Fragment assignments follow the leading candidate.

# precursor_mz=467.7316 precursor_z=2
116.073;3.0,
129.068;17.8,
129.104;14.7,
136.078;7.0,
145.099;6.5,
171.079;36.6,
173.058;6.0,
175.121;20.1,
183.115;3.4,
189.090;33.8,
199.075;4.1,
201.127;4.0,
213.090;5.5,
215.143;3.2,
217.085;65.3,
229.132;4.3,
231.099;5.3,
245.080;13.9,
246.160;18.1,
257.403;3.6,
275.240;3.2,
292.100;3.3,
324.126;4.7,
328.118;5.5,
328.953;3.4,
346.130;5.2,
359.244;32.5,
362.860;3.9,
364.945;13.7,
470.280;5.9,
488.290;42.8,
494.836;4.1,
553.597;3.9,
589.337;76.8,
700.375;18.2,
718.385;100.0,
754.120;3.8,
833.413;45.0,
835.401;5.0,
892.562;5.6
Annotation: 175.121 y1+; 189.090 a2+; 199.075 b2-H2O+; 213.090 int(ET-H2O); 217.085 b2+; 229.132 y2-NH3+; 231.099 int(ET); 245.080 int(DE); 246.160 y2+; 328.118 b3-H2O+; 346.130 b3+; 359.244 y3+; 470.280 y4-H2O+; 488.290 y4+; 589.337 y5+; 700.375 y6-H2O+; 718.385 y6+; 833.413 y7+
Plausible peptides: {"TDETELAR": "99%"}
Calculated monoisotopic mass: 933.4403 Da
Explained intensity: 76%
Species: Homo sapiens
Precursor neutral mass: 933.449 Da
Order not fixed by the main ion series: none

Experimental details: The sample originates from Homo sapiens. MS/MS fragmentation: HCD.